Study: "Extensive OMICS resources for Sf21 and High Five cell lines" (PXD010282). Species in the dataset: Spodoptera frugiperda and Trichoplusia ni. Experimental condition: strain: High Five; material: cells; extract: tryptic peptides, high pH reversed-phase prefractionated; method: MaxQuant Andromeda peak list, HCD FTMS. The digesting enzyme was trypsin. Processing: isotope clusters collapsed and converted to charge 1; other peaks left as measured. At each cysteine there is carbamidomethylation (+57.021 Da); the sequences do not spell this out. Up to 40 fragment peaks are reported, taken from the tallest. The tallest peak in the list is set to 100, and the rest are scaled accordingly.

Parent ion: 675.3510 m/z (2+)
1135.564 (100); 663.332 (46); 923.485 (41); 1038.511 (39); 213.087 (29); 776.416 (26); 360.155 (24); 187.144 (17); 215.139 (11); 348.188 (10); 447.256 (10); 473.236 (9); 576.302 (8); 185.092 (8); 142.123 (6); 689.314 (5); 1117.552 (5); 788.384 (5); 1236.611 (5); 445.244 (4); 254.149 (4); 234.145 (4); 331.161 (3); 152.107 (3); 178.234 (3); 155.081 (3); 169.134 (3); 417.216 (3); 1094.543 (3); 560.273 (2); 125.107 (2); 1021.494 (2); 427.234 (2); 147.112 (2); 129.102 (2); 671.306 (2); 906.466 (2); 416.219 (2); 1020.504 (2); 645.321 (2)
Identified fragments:
| m/z | ion |
|---|---|
| 147.112 | y1+ +K |
| 234.145 | y2+ +S |
| 348.188 | y3+ +N |
| 447.256 | y4+ +V |
| 576.302 | y5+ +E |
| 663.332 | y6+ +S |
| 776.416 | y7+ +L |
| 923.485 | y8+ +F |
| 1038.511 | y9+ +D |
| 1135.564 | y10+ +P |
| 1236.611 | y11+ +T |
| 215.139 | b2+ +LT |
| 129.102 | y1-H2O+ |
| 331.161 | y3-NH3+ |
| 645.321 | y6-H2O+ |
| 906.466 | y8-NH3+ |
| 1020.504 | y9-H2O+ |
| 1021.494 | y9-NH3+ |
| 1117.552 | y10-H2O+ |
| 187.144 | a2+ |
| 185.092 | internal-PD-CO |
| 213.087 | internal-PD |
| 360.155 | internal-PDF |
| 560.273 | internal-PDFLS |
| 689.314 | internal-PDFLSE |
Call: LTPDFLSEVNSK
Match confidence: 0.99
Modifications: none
Error: +0.0 ppm
Backbone bonds with an ion: 11 of 11
Protein: Carboxypeptidase (LOC113493178, A0A7E5VET8)
Neutral mass: 1348.687 Da
Stretches of unproven order: none